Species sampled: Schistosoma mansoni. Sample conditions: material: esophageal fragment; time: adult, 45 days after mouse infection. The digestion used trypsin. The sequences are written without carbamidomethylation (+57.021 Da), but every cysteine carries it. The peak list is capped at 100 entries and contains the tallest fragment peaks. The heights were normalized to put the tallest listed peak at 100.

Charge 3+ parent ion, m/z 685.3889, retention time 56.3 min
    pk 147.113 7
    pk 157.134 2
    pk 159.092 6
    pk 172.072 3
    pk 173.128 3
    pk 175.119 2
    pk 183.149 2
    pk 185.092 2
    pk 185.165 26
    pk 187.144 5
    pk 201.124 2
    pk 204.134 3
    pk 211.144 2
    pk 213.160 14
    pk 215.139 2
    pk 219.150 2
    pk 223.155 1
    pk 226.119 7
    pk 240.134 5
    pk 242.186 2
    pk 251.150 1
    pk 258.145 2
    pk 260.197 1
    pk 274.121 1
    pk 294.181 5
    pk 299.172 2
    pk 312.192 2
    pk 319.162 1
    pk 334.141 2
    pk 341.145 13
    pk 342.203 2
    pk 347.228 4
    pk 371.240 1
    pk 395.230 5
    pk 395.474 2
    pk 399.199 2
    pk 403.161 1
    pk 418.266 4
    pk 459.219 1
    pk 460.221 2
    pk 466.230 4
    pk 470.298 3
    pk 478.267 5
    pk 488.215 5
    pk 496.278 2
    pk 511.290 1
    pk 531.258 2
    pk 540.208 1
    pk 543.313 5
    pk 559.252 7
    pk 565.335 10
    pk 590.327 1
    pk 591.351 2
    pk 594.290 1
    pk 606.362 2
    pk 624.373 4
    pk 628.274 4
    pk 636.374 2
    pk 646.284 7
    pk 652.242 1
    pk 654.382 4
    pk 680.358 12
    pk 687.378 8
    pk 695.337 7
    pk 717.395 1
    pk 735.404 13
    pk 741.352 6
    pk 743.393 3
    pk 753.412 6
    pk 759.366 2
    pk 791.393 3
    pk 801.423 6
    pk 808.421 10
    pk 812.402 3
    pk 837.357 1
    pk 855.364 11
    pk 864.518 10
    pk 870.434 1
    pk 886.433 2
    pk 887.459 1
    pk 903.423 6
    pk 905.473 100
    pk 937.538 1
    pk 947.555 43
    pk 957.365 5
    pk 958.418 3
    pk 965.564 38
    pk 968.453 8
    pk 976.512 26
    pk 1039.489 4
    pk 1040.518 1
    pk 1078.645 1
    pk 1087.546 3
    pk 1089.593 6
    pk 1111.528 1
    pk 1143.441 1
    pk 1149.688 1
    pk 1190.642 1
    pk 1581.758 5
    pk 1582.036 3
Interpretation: LVEKPSPLTIAPQDFASIK
Probability correct: 0.99
PTMs: none
Elemental formula: C95H156N22O28
Monoisotopic mass: 2053.1459 Da
Mass error: -0.5 ppm
Share of listed intensity explained: 71%
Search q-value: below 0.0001
Taxon: Schistosoma mansoni
Observed mass: 2053.145 Da
Fragment matches:
905.473 y8
947.555 b9-H2O
965.564 b9
976.512 y9
185.165 a2
213.160 b2
735.404 y14-H2O 2+
341.145 PQD internal
680.358 y6
864.518 b8
808.421 y7
565.335 y5
226.119 PQ internal
147.113 y1
646.284 PQDFAS internal
559.252 PQDFA internal
1089.593 y10
294.181 PLT-H2O internal
395.230 PSPL internal
187.144 LT-CO internal
488.215 PQDF internal
240.134 EK-H2O internal
418.266 y4
347.228 y3
654.382 b6
791.393 y7-NH3
470.298 b4
258.145 EK internal
211.144 PL internal
215.139 LT internal
201.124 y4-NH3 2+
183.149 PL-CO internal
636.374 b6-H2O
342.203 b3
312.192 PLT internal
185.092 PS internal
242.186 y2-H2O
334.141 DFA internal
496.278 PSPLT internal
1190.642 y11
1078.645 b10
887.459 y8-H2O
1149.688 b11
260.197 y2
Further peaks fit a co-eluting peptide: GNVAGDSKNDPPKEAESFMAQVIVM[Oxidation]NHPGEIK, charge 5, m/z 685.94; its peaks: b2 172.072, b5 399.199, y5 543.313, b10 958.418, y9 1040.518